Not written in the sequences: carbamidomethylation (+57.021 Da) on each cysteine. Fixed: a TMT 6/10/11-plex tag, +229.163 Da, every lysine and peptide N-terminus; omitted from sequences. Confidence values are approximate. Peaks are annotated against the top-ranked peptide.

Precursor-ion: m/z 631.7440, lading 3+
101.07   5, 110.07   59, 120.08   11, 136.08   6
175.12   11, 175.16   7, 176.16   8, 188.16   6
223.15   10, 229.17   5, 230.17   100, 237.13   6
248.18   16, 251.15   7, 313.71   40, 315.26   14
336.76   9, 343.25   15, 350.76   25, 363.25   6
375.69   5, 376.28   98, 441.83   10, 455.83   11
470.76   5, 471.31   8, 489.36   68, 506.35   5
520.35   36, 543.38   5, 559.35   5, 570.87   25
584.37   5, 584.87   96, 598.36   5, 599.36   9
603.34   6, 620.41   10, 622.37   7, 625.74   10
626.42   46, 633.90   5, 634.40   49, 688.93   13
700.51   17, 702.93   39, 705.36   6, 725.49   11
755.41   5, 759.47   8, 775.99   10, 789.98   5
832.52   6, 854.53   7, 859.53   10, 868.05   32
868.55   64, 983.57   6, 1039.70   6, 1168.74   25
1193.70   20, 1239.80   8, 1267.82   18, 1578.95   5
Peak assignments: 230.17 (tag ion), 376.28 (y1), 584.87 (b6++), 489.36 (y2), 110.07 (imm. H), 634.40 (b7++), 626.42 (y3), 313.71 (y3++), 702.93 (b8++), 520.35 (b5++), 1168.74 (b6), 350.76 (b2++), 1193.70 (y8), 700.51 (b2), 343.25 (b1), 315.26 (a1), 725.49 (y4), 455.83 (b4++), 625.74 (precursor-H2O+++), 223.15 (HI-CO internal), 775.99 (y9++), 759.47 (b9++), 854.53 (y5), 251.15 (HI internal), 363.25 (y4++), 237.13 (VH internal), 705.36 (PLEEVH internal), 983.57 (y6), 1039.70 (b5)
Putative peptide: IKPLEEVHIK
How sure: 99%
Formula: C80[13C]12H156N17[15N]3O21 | Precursor mass error: +1.8 ppm | Cleavages seen: 8 of 9 | Species: Gallus gallus | Neutral mass: 1892.210 Da

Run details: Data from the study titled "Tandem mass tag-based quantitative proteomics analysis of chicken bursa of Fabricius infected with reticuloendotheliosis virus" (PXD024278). Derived from Gallus gallus. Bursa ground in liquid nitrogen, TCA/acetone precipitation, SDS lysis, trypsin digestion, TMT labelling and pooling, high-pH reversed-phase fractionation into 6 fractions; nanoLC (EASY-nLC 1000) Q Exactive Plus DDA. Conditions of this sample: strain: specific-pathogen-free chicken; material: bursa of Fabricius; fraction: 8. Enzyme: trypsin. Mass spectrometer Q Exactive Plus, fragmentation HCD.